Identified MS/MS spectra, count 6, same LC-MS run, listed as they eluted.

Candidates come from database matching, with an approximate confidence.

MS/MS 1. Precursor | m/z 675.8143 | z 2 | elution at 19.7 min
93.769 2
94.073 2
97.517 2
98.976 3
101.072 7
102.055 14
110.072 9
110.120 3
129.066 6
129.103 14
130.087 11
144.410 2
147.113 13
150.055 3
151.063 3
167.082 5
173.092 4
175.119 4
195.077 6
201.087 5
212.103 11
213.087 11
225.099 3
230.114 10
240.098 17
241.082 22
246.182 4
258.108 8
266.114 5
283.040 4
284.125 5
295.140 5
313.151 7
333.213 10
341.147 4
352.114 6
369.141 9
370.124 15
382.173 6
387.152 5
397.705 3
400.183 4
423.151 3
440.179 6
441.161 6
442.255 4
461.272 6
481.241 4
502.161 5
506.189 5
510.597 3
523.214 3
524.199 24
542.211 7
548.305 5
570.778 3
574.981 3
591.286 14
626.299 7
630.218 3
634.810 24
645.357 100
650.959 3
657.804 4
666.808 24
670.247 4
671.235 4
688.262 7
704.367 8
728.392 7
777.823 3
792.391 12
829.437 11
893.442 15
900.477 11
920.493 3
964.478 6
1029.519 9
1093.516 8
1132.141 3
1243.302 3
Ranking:
#1 QEEATM(ox)PSQSVK, 99%
Mods: oxidation on M6
Cleavages seen: 10 of 11
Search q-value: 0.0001
Fragment ions: 147.113 -> y1, 246.182 -> y2, 333.213 -> y3, 461.272 -> y4, 548.305 -> y5, 645.357 -> y6, 792.391 -> y7, 893.442 -> y8, 964.478 -> y9, 1093.516 -> y10, 258.108 -> b2, 387.152 -> b3, 129.103 -> y1-H2O, 130.087 -> y1-NH3, 728.392 -> y7-CH4SO, 829.437 -> y8-CH4SO, 900.477 -> y9-CH4SO, 1029.519 -> y10-CH4SO, 240.098 -> b2-H2O, 241.082 -> b2-NH3, 369.141 -> b3-H2O, 370.124 -> b3-NH3, 440.179 -> b4-H2O, 441.161 -> b4-NH3, 542.211 -> b5-NH3, 688.262 -> b6-H2O, 101.072 -> a1, 230.114 -> a2, 666.808 -> prec-H2O++, 173.092 -> int(AT), 201.087 -> int(EA), 295.140 -> int(PSQ-H2O), 313.151 -> int(PSQ), 400.183 -> int(PSQS), 102.055 -> imm(E)

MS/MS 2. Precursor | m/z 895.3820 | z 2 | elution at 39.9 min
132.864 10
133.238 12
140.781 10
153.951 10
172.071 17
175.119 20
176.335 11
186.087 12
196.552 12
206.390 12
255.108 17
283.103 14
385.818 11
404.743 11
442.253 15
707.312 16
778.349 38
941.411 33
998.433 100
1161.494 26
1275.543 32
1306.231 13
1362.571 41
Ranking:
#1 GNAGQSNYGYANSAMER, 99%
Mods: none
Cleavages seen: 9 of 16
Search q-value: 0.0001
Fragment ions: 175.119 -> y1, 707.312 -> y6, 778.349 -> y7, 941.411 -> y8, 998.433 -> y9, 1161.494 -> y10, 1275.543 -> y11, 1362.571 -> y12, 172.071 -> b2, 283.103 -> b4-NH3, 186.087 -> int(NA)

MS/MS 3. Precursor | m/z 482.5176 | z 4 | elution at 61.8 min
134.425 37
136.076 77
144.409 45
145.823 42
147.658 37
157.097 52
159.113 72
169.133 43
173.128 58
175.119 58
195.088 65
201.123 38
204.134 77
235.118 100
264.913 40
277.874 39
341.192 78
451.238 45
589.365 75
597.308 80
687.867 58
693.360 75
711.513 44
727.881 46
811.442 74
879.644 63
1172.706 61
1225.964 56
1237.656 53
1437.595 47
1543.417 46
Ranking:
#1 GVISVPHGIQQTLQQHGK, 90%
Mods: none
Cleavages seen: 7 of 17
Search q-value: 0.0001
Fragment ions: 204.134 -> y2, 341.192 -> y3, 597.308 -> y5, 811.442 -> y7, 1237.656 -> y11, 687.867 -> y12++, 157.097 -> b2, 451.238 -> y4-H2O, 693.360 -> y6-NH3, 727.881 -> y13-NH3++

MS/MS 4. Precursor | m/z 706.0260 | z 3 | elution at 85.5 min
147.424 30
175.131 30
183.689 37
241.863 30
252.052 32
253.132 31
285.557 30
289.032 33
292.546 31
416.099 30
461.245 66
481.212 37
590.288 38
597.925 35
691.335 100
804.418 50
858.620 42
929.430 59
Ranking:
#1 LSDQREAELQAALTEAQSR, 90%
Mods: none
Cleavages seen: 5 of 18
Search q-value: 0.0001
Fragment ions: 461.245 -> y4, 590.288 -> y5, 691.335 -> y6, 804.418 -> y7, 929.430 -> b8

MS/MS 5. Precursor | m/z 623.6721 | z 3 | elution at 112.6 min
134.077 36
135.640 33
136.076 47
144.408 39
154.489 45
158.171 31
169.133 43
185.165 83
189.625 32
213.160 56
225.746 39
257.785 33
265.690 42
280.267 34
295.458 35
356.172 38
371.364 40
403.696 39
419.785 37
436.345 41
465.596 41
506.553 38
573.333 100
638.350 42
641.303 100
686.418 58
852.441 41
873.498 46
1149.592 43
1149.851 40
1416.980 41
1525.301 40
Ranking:
#1 IVEIQHNYWIGLVER, 90%
Mods: none
Cleavages seen: 4 of 14
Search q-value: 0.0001
Fragment ions: 573.333 -> y5, 686.418 -> y6, 1149.592 -> y9, 213.160 -> b2, 185.165 -> a2, 136.076 -> imm(Y)

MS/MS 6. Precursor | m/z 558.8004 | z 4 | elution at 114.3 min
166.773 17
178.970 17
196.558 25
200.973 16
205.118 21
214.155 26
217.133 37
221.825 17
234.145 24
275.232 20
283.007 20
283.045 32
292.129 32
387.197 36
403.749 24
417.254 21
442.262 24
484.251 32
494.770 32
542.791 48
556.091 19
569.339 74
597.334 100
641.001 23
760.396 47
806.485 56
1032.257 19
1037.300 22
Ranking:
#1 TREPLYQLFPHGDVVFVSK, 90%
Mods: none
Cleavages seen: 6 of 18
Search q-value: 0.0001
Fragment ions: 234.145 -> y2, 542.791 -> y10++, 387.197 -> b3, 484.251 -> b4, 597.334 -> b5, 760.396 -> b6, 569.339 -> a5

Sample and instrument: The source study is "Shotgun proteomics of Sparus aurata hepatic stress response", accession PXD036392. Origin (species): Sparus aurata. Recorded for this sample: material: liver; trial: overcrowding; time: 54 days. Cleavage enzyme: trypsin. Measured on Q Exactive.